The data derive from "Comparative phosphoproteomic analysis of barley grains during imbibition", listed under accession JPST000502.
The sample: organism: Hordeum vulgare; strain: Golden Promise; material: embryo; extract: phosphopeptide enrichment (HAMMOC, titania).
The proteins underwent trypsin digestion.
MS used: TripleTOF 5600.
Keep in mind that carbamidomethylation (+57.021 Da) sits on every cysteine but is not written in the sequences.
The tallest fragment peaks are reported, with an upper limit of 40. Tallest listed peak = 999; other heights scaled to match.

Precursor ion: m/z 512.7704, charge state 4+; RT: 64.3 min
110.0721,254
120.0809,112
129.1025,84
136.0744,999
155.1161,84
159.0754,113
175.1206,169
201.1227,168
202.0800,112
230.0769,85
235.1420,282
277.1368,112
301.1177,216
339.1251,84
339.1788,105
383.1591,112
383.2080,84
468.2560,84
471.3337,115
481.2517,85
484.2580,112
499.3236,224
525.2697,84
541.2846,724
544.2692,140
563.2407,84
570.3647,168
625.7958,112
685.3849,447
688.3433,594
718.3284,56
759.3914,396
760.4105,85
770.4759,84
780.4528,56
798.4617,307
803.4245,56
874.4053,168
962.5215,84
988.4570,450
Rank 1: KLASVADLYVNDAFGTAHR [0.99]
PTMs: none; Formula: C91H142N26O28; Precursor error: +1.9 ppm; Cleavages seen: 13 of 18; Order taken from the database: K1-V5, A17-H18
Ions assigned:
mz,ion
175.1206,y1
383.2080,y3
484.2580,y4
541.2846,y5
688.3433,y6
759.3914,y7
874.4053,y8
988.4570,y9
544.2692,y10++
625.7958,y11++
499.3236,b5
570.3647,b6
685.3849,b7
798.4617,b8
780.4528,b8-H2O
770.4759,a8
159.0754,int. AS
202.0800,int. ND-CO
230.0769,int. ND
110.0721,H immonium
120.0809,F immonium
136.0744,Y immonium